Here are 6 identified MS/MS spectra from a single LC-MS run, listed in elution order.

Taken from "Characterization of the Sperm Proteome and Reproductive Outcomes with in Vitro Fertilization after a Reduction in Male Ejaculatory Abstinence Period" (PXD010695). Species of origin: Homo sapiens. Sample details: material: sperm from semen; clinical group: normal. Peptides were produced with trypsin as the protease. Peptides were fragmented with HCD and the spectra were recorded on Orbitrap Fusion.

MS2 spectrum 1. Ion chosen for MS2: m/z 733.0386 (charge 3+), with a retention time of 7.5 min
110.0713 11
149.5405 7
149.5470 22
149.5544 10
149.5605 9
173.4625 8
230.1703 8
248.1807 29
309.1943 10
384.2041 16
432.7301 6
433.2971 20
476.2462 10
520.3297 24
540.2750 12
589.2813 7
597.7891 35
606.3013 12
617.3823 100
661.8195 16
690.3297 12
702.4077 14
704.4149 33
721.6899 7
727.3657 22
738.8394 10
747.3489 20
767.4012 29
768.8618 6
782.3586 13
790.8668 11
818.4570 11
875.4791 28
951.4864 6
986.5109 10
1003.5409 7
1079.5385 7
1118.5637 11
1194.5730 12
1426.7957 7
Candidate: (+229.16)-HGTQNPSQDQGNSPSGK(+229.16)
Est. probability: 99%
Molecular formula: C84[13C]8H147N27[15N]2O33
Calculated mass: 2196.0925 Da
From protein: Semenogelin-2 (SEMG2, Q02383)
Position in protein: 137-153
Cleavage: one end was not made by the enzyme
Marked peaks: 617.3823 (y(4)+), 597.7891 (b(9)++), 704.4149 (y(5)+), 767.4012 (b(5)+), 875.4791 (y(7)+), 520.3297 (y(3)+), 727.3657 (prec-NH3+++), 433.2971 (y(2)+), 747.3489 (b(12)++), 384.2041 (b(5)++), 661.8195 (b(10)++), 782.3586 (b(13)-NH3++), 540.2750 (b(8)++), 690.3297 (b(11)++), 1194.5730 (b(9)+), 110.0713 (imm H), 818.4570 (y(6)+), 1118.5637 (y(9)+), 790.8668 (b(13)++), 309.1943 (y(4)++), 476.2462 (b(7)++), 986.5109 (y(8)-NH3+), 738.8394 (b(12)-NH3++), 230.1703 (intact tag), 1003.5409 (y(8)+), 1079.5385 (b(8)+), 589.2813 (b(9)-NH3++), 432.7301 (b(6)++), 951.4864 (b(7)+)

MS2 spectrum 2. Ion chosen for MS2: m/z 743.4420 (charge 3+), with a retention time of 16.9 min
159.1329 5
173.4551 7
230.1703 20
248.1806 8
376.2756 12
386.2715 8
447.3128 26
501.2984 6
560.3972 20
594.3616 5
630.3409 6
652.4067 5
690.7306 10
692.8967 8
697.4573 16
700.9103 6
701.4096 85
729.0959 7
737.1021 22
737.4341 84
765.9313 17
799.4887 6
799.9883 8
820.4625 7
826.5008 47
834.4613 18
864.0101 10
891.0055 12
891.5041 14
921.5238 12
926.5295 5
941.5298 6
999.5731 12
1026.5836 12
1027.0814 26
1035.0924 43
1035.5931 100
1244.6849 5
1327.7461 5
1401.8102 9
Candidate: (+229.16)-RDESLK(+229.16)VDEHLAK(+229.16) isolated at M+1
Est. probability: 99%
Molecular formula: C89[13C]12H170N23[15N]3O29
Calculated mass: 2226.2941 Da
From protein: Annexin A3 (ANXA3, P12429)
Position in protein: 164-176
Marked peaks: 701.4096 (b(8)++), 737.4341 (prec-NH3+++), 826.5008 (y(5)+), 447.3128 (y(2)+), 737.1021 (prec-H2O+++), 230.1703 (intact tag), 560.3972 (y(3)+), 834.4613 (b(10)++), 765.9313 (b(9)++), 697.4573 (y(4)+), 891.5041 (b(11)++ 13C), 921.5238 (y(12)++), 376.2756 (y(1)+), 891.0055 (b(11)++), 864.0101 (y(11)++), 1401.8102 (b(8)+), 799.9883 (y(10)++ 13C), 386.2715 (b(1)+), 692.8967 (b(8)-NH3++), 501.2984 (b(2)+), 941.5298 (y(6)+), 630.3409 (b(3)+), 799.4887 (y(10)++), 926.5295 (b(12)++), 594.3616 (b(6)++)

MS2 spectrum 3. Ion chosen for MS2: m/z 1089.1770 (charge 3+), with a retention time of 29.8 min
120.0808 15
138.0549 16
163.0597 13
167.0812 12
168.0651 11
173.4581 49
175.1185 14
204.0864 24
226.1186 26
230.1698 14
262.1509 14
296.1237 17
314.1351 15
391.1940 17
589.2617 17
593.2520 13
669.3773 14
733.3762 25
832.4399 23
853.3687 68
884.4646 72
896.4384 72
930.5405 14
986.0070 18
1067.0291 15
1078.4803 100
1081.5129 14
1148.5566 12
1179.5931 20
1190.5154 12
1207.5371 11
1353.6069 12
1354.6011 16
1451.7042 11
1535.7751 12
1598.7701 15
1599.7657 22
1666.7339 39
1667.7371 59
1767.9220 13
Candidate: (+229.16)-LGGM(+15.99)EYPSVNTGFPSEFQPQPYSDESR isolated at M+1
Est. probability: 90%
Molecular formula: C141[13C]4H211N34[15N]O49S
Calculated mass: 3263.4920 Da
From protein: Radial spoke head protein 6 homolog A (RSPH6A, Q9H0K4)
Position in protein: 82-108
Marked peaks: 1078.4803 (y(9)+), 896.4384 (b(6)+), 853.3687 (y(7)+), 1667.7371 (y(14)+ 13C), 1666.7339 (y(14)+), 226.1186 (internal-QP), 733.3762 (b(5)+), 832.4399 (b(6)-CH4SO+), 1599.7657 (b(13)+ 13C), 1179.5931 (b(9)+), 589.2617 (internal-PSEFQ), 296.1237 (internal-PSE-H2O), 391.1940 (y(3)+), 1354.6011 (y(11)+ 13C), 120.0808 (imm F), 1598.7701 (b(13)+), 314.1351 (internal-PSE), 230.1698 (intact tag), 669.3773 (b(5)-CH4SO+), 262.1509 (y(2)+), 175.1185 (y(1)+), 593.2520 (y(5)+), 1353.6069 (y(11)+), 1451.7042 (b(12)+)

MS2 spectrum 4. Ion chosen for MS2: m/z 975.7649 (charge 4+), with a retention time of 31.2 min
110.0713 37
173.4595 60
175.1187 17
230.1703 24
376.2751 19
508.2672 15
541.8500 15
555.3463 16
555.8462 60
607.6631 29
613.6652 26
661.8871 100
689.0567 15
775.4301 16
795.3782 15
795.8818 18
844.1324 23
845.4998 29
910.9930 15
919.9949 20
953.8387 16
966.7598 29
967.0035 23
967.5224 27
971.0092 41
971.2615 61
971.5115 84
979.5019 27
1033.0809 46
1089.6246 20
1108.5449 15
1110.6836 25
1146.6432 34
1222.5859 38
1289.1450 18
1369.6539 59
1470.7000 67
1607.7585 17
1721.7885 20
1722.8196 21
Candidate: (+229.16)-C(+57.02)IIK(+229.16)HPN(+0.98)GTQETILLNHTFNETQIEWFR isolated at M+1
Est. probability: 90%
Molecular formula: C170[13C]8H274N44[15N]2O50S
Calculated mass: 3898.0242 Da
From protein: Aconitate hydratase, mitochondrial (ACO2, Q99798)
Position in protein: 740-767
Marked peaks: 661.8871 (b(7)++), 971.5115 (prec-NH3++++ 13C), 1470.7000 (y(11)+), 971.2615 (prec-NH3++++), 555.8462 (b(5)++), 1369.6539 (y(10)+), 1033.0809 (b(14)++), 971.0092 (prec-H2O++++), 1222.5859 (y(9)+), 110.0713 (imm H), 1146.6432 (b(16)++), 979.5019 (y(7)+), 613.6652 (b(12)+++), 1110.6836 (b(5)+), 230.1703 (intact tag), 844.1324 (b(18)+++), 1721.7885 (y(13)+), 919.9949 (b(12)++), 1089.6246 (b(15)++), 1289.1450 (y(21)++), 795.8818 (y(12)-H2O++ 13C), 1607.7585 (y(12)+), 175.1187 (y(1)+), 910.9930 (b(12)-H2O++), 795.3782 (y(12)-H2O++), 508.2672 (y(3)+), 689.0567 (b(14)+++), 1108.5449 (y(8)+)

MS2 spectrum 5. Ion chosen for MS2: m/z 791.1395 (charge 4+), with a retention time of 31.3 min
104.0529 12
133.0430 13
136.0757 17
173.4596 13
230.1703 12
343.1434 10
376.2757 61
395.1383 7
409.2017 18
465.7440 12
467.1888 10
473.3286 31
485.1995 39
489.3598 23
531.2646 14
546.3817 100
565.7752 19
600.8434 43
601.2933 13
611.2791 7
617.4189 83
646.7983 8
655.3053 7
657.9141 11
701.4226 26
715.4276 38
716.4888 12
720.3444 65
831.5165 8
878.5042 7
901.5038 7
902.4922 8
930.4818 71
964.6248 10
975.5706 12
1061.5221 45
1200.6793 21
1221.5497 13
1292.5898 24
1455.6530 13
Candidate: (+229.16)-MTEEPLMC(+57.02)AYC(+57.02)VTEP(+15.99)GAGSDVAGIK(+229.16) isolated at M+1
Est. probability: 90%
Molecular formula: C128[13C]8H220N30[15N]2O45S4
Calculated mass: 3159.5002 Da
From protein: Medium-chain specific acyl-CoA dehydrogenase, mitochondrial (ACADM, P11310)
Position in protein: 149-173
Marked peaks: 546.3817 (y(3)+), 617.4189 (y(4)+), 930.4818 (b(6)+), 720.3444 (b(4)+), 376.2757 (y(1)+), 1061.5221 (b(7)+), 1292.5898 (b(9)+), 489.3598 (y(2)+), 136.0757 (imm Y), 1455.6530 (b(10)+), 133.0430 (imm C(cam)), 1221.5497 (b(8)+), 716.4888 (y(5)+), 975.5706 (y(8)+), 104.0529 (imm M), 230.1703 (intact tag), 831.5165 (y(6)+), 902.4922 (a(6)+), 395.1383 (internal-C(+57.02)AY)

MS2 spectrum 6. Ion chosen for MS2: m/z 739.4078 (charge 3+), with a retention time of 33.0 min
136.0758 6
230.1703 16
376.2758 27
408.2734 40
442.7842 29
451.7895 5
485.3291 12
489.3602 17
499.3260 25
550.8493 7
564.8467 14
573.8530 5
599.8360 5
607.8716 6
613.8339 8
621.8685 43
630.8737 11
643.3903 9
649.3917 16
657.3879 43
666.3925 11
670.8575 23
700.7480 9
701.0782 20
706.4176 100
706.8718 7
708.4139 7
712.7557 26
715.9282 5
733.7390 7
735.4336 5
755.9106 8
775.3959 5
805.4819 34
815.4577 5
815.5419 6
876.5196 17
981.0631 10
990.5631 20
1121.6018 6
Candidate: (+229.16)-K(+229.16)IDS(+79.97)LMNAVGC(+57.02)LK(+229.16)
Est. probability: 98%
Molecular formula: C85[13C]12H170N20[15N]3O28PS2
Calculated mass: 2215.2078 Da
From protein: Outer dense fiber protein 2 (ODF2, Q5BJF6)
Position in protein: 126-138
Marked peaks: 706.4176 (y(4)+), 657.3879 (b(8)-H3PO4++), 621.8685 (b(7)-H3PO4++), 408.2734 (b(3)++), 805.4819 (y(5)+), 442.7842 (b(4)-H3PO4++), 376.2758 (y(1)+), 499.3260 (b(5)-H3PO4++), 670.8575 (b(7)++), 990.5631 (y(7)+), 876.5196 (y(6)+), 489.3602 (y(2)+), 230.1703 (intact tag), 649.3917 (y(3)+), 564.8467 (b(6)-H3PO4++), 613.8339 (b(6)++), 755.9106 (b(9)++), 733.7390 (prec-NH3+++), 1121.6018 (y(8)+), 815.5419 (b(3)+), 735.4336 (b(10)-H3PO4++)